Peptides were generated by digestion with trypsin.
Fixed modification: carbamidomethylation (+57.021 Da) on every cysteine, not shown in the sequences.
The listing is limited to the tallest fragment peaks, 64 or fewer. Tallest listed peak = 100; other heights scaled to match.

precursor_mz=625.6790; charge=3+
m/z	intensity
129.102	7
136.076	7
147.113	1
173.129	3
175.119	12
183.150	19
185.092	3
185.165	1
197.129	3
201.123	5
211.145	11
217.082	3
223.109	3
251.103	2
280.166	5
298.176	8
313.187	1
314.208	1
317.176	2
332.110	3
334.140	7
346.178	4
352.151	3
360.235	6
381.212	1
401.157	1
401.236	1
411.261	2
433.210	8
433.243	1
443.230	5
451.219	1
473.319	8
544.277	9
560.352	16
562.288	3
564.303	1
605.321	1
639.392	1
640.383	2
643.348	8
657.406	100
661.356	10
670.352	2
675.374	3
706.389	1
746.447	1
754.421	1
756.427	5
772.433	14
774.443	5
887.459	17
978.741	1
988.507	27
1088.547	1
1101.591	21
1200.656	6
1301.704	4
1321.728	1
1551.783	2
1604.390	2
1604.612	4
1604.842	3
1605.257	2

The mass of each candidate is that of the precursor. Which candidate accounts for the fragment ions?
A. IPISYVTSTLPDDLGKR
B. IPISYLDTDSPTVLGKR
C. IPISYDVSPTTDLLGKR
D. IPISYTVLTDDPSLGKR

The answer is D.

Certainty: very likely, 95%
Ion assignments: 136.08 [imm. Y], 173.13 [int(IS-CO)], 175.12 [y1+], 183.15 [a2+], 185.09 [int(PS)], 201.12 [int(IS)], 211.15 [b2+], 217.08 [int(TD)], 223.11 [int(SY-CO)], 251.10 [int(SY)], 280.17 [int(PIS-H2O)], 298.18 [int(PIS)], 314.21 [int(TVL)], 332.11 [int(TDD)], 334.14 [int(SYT-H2O)], 352.15 [int(SYT)], 360.24 [y3+], 411.26 [b4+], 451.22 [int(SYTV)], 473.32 [y4+], 560.35 [y5+], 562.29 [int(PISYT)], 639.39 [y6-H2O+], 640.38 [y6-NH3+], 657.41 [y6+], 661.36 [int(PISYTV)], 675.37 [b6+], 746.45 [a7+], 754.42 [y7-H2O+], 756.43 [b7-H2O+], 772.43 [y7+], 774.44 [b7+], 887.46 [y8+], 988.51 [y9+], 1101.59 [y10+], 1200.66 [y11+], 1301.70 [y12+]